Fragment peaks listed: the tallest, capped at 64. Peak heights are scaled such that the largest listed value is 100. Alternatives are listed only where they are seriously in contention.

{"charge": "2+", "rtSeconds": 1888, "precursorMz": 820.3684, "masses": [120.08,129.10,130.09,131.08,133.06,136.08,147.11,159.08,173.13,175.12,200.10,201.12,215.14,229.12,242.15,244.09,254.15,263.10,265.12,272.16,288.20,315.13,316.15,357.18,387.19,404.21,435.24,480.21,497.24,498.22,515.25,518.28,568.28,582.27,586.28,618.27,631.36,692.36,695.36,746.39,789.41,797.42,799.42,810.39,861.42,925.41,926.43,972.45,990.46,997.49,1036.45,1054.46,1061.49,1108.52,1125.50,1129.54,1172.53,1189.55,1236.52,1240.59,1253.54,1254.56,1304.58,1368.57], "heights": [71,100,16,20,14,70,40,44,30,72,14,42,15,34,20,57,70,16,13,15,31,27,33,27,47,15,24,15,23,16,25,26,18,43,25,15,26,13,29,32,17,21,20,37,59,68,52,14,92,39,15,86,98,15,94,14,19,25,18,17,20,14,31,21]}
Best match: ASLDQAEDDIM[+15.9949]M[+15.9949]LR
Probability: 0.99
Runners-up: -
Theoretical neutral mass: 1638.7229 Da | Precursor error: -0.4 ppm | Intensity explained: 62% | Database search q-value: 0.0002 | Observed mass: 1638.722 Da | Stretches of unproven order: A1-S2
Marked peaks: y9-CH4SO = 1061.49, y9 = 1125.50, y8-CH4SO = 990.46, y8 = 1054.46, y1 = 175.12, b3-H2O = 254.15, y7 = 925.41, y7-CH4SO = 861.42, b4 = 387.19, b2 = 159.08, y4 = 582.27, y6 = 810.39, int SLD = 316.15, y6-CH4SO = 746.39, y2 = 288.20, y11-CH4SO = 1304.58, y5 = 695.36, int DQA = 315.13, int LDQ = 357.18, y5-CH4SO = 631.36, y4-CH4SO = 518.28, b6 = 586.28, y10-CH4SO = 1189.55, b5 = 515.25, y3 = 435.24, b5-H2O = 497.24, y11 = 1368.57, a2 = 131.08, y10 = 1253.54, y10-NH3 = 1236.52, b6-H2O = 568.28, b5-NH3 = 498.22, b3 = 272.16, y10-H2O²⁺ = 618.27, y8-H2O = 1036.45

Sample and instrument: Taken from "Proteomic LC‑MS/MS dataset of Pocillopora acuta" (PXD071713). The biological material was derived from Pocillopora acuta. Experimental condition: material: whole larvae (pool of 10); time: planula larva. The proteins underwent trypsin digestion. The instrument was Q Exactive HF, and the fragmentation method was HCD.